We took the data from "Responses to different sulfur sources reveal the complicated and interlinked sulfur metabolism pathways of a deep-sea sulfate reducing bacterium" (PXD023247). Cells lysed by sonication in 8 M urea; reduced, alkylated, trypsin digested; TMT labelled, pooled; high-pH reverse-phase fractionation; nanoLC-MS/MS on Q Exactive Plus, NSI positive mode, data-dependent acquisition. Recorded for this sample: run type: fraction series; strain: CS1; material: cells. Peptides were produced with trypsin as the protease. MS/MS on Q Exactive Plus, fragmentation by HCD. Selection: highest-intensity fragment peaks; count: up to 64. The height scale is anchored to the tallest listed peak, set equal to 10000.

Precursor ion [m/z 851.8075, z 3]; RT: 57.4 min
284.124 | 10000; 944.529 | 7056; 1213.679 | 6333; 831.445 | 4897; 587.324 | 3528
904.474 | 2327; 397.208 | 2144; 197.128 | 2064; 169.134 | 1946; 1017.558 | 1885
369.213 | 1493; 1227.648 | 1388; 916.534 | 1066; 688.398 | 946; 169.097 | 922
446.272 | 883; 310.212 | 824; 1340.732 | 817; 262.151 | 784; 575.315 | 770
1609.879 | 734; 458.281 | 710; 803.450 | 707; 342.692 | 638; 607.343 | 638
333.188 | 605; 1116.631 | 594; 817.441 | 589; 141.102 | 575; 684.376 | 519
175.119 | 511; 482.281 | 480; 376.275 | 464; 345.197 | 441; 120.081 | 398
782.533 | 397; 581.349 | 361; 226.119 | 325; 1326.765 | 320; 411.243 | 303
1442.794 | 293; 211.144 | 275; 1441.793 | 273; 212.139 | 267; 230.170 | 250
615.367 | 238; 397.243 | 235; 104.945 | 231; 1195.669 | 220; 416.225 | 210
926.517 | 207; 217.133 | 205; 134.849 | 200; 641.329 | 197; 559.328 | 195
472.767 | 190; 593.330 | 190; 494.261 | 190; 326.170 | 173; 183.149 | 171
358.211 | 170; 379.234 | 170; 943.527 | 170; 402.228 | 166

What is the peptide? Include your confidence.
1. (+229.16)-DIEPFLPADLPVISELELASR | 99%

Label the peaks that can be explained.
y1 (175.119); y2 (262.151); y3 (333.188); y4 (446.272); y5 (575.315); y6 (688.398); y7 (817.441); y8 (904.474); y9 (1017.558); y10 (1116.631); y11 (1213.679); y11 2+ (607.343); y12 (1326.765); y13 (1441.793); y15 (1609.879); b1 (345.197); b2 (458.281); b3 (587.324); b4 (684.376); b5 (831.445); b6 (944.529); b9 (1227.648); b10 (1340.732); y11-H2O (1195.669); b6-H2O (926.517); a3 (559.328); a5 (803.450); a6 (916.534); internal-PA-CO (141.102); internal-PA (169.097); internal-PV-CO (169.134); internal-LP-CO (183.149); internal-PV (197.128); internal-LP (211.144); internal-PAD (284.124); internal-LPV (310.212); internal-DLP (326.170); internal-PFL (358.211); internal-LPAD (397.208); internal-PVIS (397.243); internal-PADLP (494.261); internal-PADLPV (593.330); internal-PFLPAD (641.329); imm F (120.081); cleaved tag (230.170); y13 iso1 (1442.794)

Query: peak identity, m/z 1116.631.
m/z: 1116.631 | Ion: y10 | Description: the last 10 residues (VISELELASR), charge 1+

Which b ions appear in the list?
b1, b2, b3, b4, b5, b6, b9 and b10.